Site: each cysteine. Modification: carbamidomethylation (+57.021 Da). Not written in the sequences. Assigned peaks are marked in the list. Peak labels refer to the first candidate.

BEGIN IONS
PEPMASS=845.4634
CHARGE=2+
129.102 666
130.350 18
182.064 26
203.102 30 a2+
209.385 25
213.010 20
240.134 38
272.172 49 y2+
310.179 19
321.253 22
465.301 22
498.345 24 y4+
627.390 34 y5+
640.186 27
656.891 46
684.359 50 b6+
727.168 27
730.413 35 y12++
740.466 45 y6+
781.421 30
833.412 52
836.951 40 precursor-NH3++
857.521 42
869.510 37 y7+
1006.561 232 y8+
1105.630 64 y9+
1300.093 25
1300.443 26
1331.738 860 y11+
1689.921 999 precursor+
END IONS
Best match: TEKPEVHEIEIIPR (very strong)
PTMs: none; Monoisotopic mass: 1688.9097 Da; Explained intensity: 69%; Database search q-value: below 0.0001; Protein: Putative cytochrome c biogenesis protein, transmembrane region (NVIE_011760, A0A060HFP4); Position in protein: 311-324; Organism: Nitrososphaera viennensis; Precursor neutral mass: 1688.912 Da

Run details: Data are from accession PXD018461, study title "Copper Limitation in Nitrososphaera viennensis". Organism(s): Nitrososphaera viennensis EN76. Experimental condition: strain: EN76; material: cells; treatment: copper limitation (TETA chelator); time: 13 days; extract: TRIzol protein extract. Cleaved with trypsin. Run on Q Exactive Plus. The software merged each recognised isotope cluster into one peak at charge 1.